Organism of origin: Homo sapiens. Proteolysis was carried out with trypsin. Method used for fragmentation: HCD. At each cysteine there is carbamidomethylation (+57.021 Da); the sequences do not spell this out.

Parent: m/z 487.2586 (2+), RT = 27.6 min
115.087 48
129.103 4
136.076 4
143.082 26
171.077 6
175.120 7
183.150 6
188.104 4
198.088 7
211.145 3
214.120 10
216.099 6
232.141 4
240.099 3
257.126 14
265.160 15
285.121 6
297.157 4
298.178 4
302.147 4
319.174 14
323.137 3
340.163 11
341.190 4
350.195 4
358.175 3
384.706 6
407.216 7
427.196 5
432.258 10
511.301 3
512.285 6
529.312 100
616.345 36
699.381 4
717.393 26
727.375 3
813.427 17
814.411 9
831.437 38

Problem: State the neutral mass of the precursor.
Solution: Neutral mass = 2 × (m/z − 1.00728) = 972.503 Da.

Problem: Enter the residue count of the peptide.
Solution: It has 9 residues.

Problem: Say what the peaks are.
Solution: 115.087 [a1], 143.082 [b1], 175.120 [y1], 183.150 [int PI-CO], 188.104 [int NT-CO], 198.088 [int NT-H2O], 211.145 [int PI], 216.099 [int NT], 232.141 [y2], 240.099 [b2-NH3], 257.126 [b2], 265.160 [y5²⁺], 298.178 [int SPI], 302.147 [y3-NH3], 319.174 [y3], 340.163 [b3-H2O], 350.195 [y7-H2O²⁺], 358.175 [b3], 407.216 [y8-H2O²⁺], 427.196 [b4-H2O], 432.258 [y4], 511.301 [y5-H2O], 512.285 [y5-NH3], 529.312 [y5], 616.345 [y6], 699.381 [y7-H2O], 717.393 [y7], 813.427 [y8-H2O], 814.411 [y8-NH3], 831.437 [y8]

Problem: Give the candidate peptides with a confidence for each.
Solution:
1. (carb)-VNTSPISGR: 99%

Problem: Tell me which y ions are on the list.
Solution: y1, y2, y3, y4, y5, y6, y7 and y8.

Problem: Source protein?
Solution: Titin (TTN, Q8WZ42), residues 28733 to 28741.